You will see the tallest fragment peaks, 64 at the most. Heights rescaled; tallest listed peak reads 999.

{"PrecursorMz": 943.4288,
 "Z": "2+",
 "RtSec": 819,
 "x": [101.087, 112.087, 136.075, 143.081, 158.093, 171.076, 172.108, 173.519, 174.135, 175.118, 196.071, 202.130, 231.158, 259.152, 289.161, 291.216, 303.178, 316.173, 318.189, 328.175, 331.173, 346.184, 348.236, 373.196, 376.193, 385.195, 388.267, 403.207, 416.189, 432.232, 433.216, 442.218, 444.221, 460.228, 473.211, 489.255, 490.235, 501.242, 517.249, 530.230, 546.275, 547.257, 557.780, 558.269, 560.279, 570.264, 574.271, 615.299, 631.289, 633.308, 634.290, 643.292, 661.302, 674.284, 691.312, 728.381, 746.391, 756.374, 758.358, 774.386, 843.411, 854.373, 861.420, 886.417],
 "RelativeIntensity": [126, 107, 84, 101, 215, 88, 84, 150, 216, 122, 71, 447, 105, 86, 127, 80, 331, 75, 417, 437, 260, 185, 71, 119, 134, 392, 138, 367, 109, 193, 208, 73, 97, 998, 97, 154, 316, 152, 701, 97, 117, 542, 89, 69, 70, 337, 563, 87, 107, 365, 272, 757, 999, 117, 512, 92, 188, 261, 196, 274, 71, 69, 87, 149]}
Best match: [iTRAQ4plex]-GGSGGGGSISGGGYGSGGGSGGR
Confidence: almost certain, 99%
Runners-up: none found
Chemical formula: C70[13C]3H116N27[15N]O31
Calculated monoisotopic mass: 1884.8432 Da
Error: -0.1 ppm
Bonds covered: 19 of 22
From protein: Keratin, type II cytoskeletal 2 epidermal (KRT2, P35908)
Location: 550-572
Taxon: Homo sapiens
Measured neutral mass: 1884.843 Da
Order taken from the database: none
Ions assigned: b8 at 661.302; b5 at 460.228; b8-H2O at 643.292; b6 at 517.249; b7 at 574.271; y7 at 547.257; y9 at 691.312; b1 at 202.130; b3-H2O at 328.175; a3 at 318.189; b4-H2O at 385.195; b4 at 403.207; a8 at 633.308; y6 at 490.235; b9 at 774.386; y8 at 634.290; b9-H2O at 756.374; a1 at 174.135; y1-NH3 at 158.093; y5 at 433.216; a5 at 432.232; a9 at 746.391; b3 at 346.184; a6 at 489.255; y4 at 376.193; y3 at 289.161; y1 at 175.118; a7 at 546.275; y9-NH3 at 674.284; y5-NH3 at 416.189; imm(R-NH3) at 112.087; a2 at 231.158; y6-NH3 at 473.211; y7-NH3 at 530.230; b10 at 861.420; b2 at 259.152; imm(Y) at 136.075; b5-H2O at 442.218; b10-H2O at 843.411; y10 at 854.373

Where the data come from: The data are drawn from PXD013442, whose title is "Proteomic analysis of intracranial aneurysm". Origin (species): Homo sapiens. Sample details: material: brain vessel tissue; groups in itraq mix: control and three intracranial aneurysm subgroups (pooled). Proteins were cut into peptides with trypsin. The mass spectrometer used was LTQ Orbitrap, with HCD as the fragmentation method.